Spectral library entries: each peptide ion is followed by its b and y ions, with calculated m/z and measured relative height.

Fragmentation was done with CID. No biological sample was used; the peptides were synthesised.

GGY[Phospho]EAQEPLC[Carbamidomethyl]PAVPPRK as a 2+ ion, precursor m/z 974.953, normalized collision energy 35
[358.080, 2] [b3]
[400.267, 2] [y3]
[487.122, 5] [b4]
[497.319, 89] [y4]
[558.160, 3] [b5]
[596.388, 7] [y5]
[632.348, 2] [y11 2+]
[667.425, 2] [y6]
[686.218, 5] [b6]
[696.377, 2] [y12 2+]
[731.895, 5] [y13 2+]
[764.478, 41] [y7]
[796.417, 2] [y14 2+]
[815.261, 18] [b7]
[901.900, 3] [b16 2+]
[912.313, 7] [b8]
[917.932, 4] [y15 2+]
[924.508, 14] [y8]
[946.442, 7] [y16 2+]
[1025.398, 7] [b9]
[1037.592, 2] [y9]
[1134.645, 62] [y10]
[1185.428, 23] [b10]
[1263.688, 18] [y11]
[1353.518, 5] [b12]
[1391.746, 3] [y12]
[1452.587, 100] [b13]
[1462.783, 2] [y13]

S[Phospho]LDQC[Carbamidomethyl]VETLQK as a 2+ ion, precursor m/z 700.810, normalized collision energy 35
[275.171, 20] [y2]
[281.090, 12] [b2]
[309.676, 51] [y5 2+]
[359.211, 16] [y6 2+]
[388.255, 26] [y3]
[396.117, 23] [b3]
[439.226, 28] [y7 2+]
[489.303, 88] [y4]
[503.255, 67] [y8 2+]
[524.175, 23] [b4]
[560.769, 36] [y9 2+]
[617.311, 9] [y10 2+]
[618.346, 100] [y5]
[684.206, 66] [b5]
[717.414, 46] [y6]
[783.274, 11] [b6]
[877.445, 69] [y7]
[912.317, 12] [b7]
[1005.503, 50] [y8]
[1013.365, 8] [b8]
[1120.530, 16] [y9]
[1126.449, 3] [b9]
[1233.614, 1] [y10]
[1254.507, 18] [b10]

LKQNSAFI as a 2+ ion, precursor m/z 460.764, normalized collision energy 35
[132.102, 6] [y1]
[242.186, 24] [b2]
[242.648, 45] [b4 2+]
[279.170, 73] [y2]
[286.164, 2] [b5 2+]
[350.207, 8] [y3]
[370.245, 6] [b3]
[395.216, 40] [b7 2+]
[404.222, 9] [y7 2+]
[437.239, 22] [y4]
[484.288, 9] [b4]
[551.282, 5] [y5]
[571.320, 11] [b5]
[642.357, 65] [b6]
[679.341, 30] [y6]
[789.425, 100] [b7]
[807.436, 8] [y7]

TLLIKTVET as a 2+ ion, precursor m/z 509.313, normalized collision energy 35
[215.139, 43] [b2]
[249.108, 6] [y2]
[328.223, 24] [b3]
[348.177, 4] [y3]
[402.247, 10] [y7 2+]
[441.307, 18] [b4]
[449.224, 16] [y4]
[449.784, 24] [b8 2+]
[458.789, 8] [y8 2+]
[577.319, 24] [y5]
[670.450, 10] [b6]
[690.403, 39] [y6]
[769.518, 10] [b7]
[803.487, 100] [y7]
[898.561, 27] [b8]

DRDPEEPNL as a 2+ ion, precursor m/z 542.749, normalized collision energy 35
[246.145, 3] [y2]
[272.135, 3] [b2]
[343.198, 68] [y3]
[387.162, 3] [b3]
[420.180, 3] [b7 2+]
[472.240, 6] [y4]
[477.202, 21] [b8 2+]
[484.215, 2] [b4]
[485.235, 3] [y8 2+]
[613.258, 10] [b5]
[698.336, 2] [y6]
[742.300, 100] [b6]
[813.362, 4] [y7]
[839.353, 3] [b7]
[953.396, 5] [b8]

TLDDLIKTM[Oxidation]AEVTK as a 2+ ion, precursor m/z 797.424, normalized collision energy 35
[248.160, 17] [y2]
[330.166, 6] [b3]
[347.229, 2] [y3]
[400.232, 2] [b7 2+]
[445.193, 1] [b4]
[462.247, 1] [y8 2+]
[476.271, 100] [y4]
[518.789, 2] [y9 2+]
[524.273, 3] [b9 2+]
[547.309, 2] [y5]
[558.277, 2] [b5]
[559.792, 17] [b10 2+]
[575.331, 2] [y10 2+]
[624.313, 11] [b11 2+]
[632.844, 3] [y11 2+]
[671.361, 3] [b6]
[673.847, 3] [b12 2+]
[690.358, 4] [y12 2+]
[694.344, 3] [y6]
[724.371, 9] [b13 2+]
[746.900, 2] [y13 2+]
[900.504, 26] [b8]
[1036.571, 1] [y9]
[1047.539, 82] [b9]
[1118.576, 61] [b10]
[1149.655, 3] [y10]
[1247.619, 34] [b11]
[1346.687, 31] [b12]
[1447.735, 42] [b13]
[1492.793, 1] [y13]